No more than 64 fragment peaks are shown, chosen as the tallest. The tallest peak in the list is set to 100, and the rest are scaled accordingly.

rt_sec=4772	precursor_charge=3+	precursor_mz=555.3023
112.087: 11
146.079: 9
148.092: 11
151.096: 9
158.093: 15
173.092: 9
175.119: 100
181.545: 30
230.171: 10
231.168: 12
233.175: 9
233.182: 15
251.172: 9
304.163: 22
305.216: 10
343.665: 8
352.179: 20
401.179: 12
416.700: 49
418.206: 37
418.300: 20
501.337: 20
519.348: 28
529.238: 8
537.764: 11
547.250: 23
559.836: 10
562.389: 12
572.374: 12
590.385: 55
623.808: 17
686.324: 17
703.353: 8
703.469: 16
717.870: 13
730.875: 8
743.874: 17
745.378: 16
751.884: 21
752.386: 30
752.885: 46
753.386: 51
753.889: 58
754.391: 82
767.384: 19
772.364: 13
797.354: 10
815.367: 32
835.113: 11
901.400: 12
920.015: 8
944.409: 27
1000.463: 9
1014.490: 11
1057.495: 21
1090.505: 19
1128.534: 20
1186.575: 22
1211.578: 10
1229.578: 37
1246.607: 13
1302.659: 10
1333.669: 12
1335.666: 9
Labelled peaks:
y1 175.119
b3 590.385
y6²⁺ 416.700
y10-NH3 1229.578
y3 418.206
y6-NH3 815.367
b2 519.348
y7-NH3 944.409
y4 547.250
y2 304.163
y8-NH3 1057.495
b2-H2O 501.337
b1 418.300
y5²⁺ 352.179
y9-NH3 1128.534
y10²⁺ 623.808
y5-NH3 686.324
b4 703.469
y1-NH3 158.093
y10 1246.607
a3 562.389
y3-NH3 401.179
b3-H2O 572.374
y8²⁺ 537.764
Imm-R-NH3 112.087
cleaved tag 305.216
TA internal 173.092
y5-NH3²⁺ 343.665
y4-H2O 529.238
y5 703.353
Call: [+304.2071]-LTALEERENER
Confidence in the match: firm
Monoisotopic mass: 1662.8862 Da | Cleavages seen: 10 of 10 | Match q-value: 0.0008 | Protein: Spectrin beta chain (Sptbn2, Q68FG2) | Protein positions: 2075-2085 | Residues the ladder does not order: none

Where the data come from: The sample was prepared from Mus musculus. Proteins were cut into peptides with trypsin. These spectra were measured on Orbitrap Fusion.